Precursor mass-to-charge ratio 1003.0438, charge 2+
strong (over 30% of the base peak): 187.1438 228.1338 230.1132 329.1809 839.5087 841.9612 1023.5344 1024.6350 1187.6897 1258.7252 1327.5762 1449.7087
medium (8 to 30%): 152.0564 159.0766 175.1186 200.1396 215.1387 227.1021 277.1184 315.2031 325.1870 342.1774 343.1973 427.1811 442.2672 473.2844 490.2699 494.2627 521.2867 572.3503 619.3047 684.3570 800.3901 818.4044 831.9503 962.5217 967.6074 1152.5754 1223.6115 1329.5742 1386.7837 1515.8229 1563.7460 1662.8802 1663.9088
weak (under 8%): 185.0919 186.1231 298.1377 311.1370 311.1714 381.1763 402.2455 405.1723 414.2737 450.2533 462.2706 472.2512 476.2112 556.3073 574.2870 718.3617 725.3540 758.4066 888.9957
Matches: {"SAALFEQAYGKPAVVALNR": "high, 99%"}
Formula: C91H145N25O26 | Bonds covered: 13 of 18 | Taxon: Ruegeria pomeroyi | Order not fixed by the main ion series: S1-A2, Y9-G10, P12-V14, L17-N18
Explained peaks: 159.0766 [b2+]; 175.1186 [y1+]; 186.1231 [internal GK]; 200.1396 [internal LN-CO]; 228.1338 [internal LN]; 230.1132 [b3+]; 277.1184 [internal FE]; 315.2031 [a4+]; 325.1870 [b4-H2O+]; 343.1973 [b4+]; 402.2455 [y3+]; 462.2706 [a5+]; 472.2512 [b5-H2O+]; 473.2844 [y4+]; 476.2112 [internal FEQA]; 490.2699 [b5+]; 572.3503 [y5+]; 619.3047 [b6+]; 800.3901 [b8-H2O+]; 818.4044 [b8+]; 831.9503 [y15++]; 839.5087 [y8+]; 967.6074 [y9+]; 1187.6897 [y11+]; 1258.7252 [y12+]; 1386.7837 [y13+]; 1515.8229 [y14+]; 1662.8802 [y15+]
Probably mixed in: TINLNPEAEPEIYATTTK [z=2] - 215.1387 [b2+]; 329.1809 [b3+]; 442.2672 [b4+]; 450.2533 [y4+]; 556.3073 [b5+]; 684.3570 [y6+]; 1023.5344 [y9+]; 1152.5754 [y10+]; 1223.6115 [y11+]; 1449.7087 [y13+]; 1563.7460 [y14+]

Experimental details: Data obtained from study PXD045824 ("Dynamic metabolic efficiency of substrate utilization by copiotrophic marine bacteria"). Species in the dataset: Alteromonas macleodii and Ruegeria pomeroyi DSS-3. Recorded for this sample: strain: DSS-3; material: cells; medium: glucose + acetate. The enzyme used for digestion was trypsin. Instrument of acquisition: Orbitrap Fusion.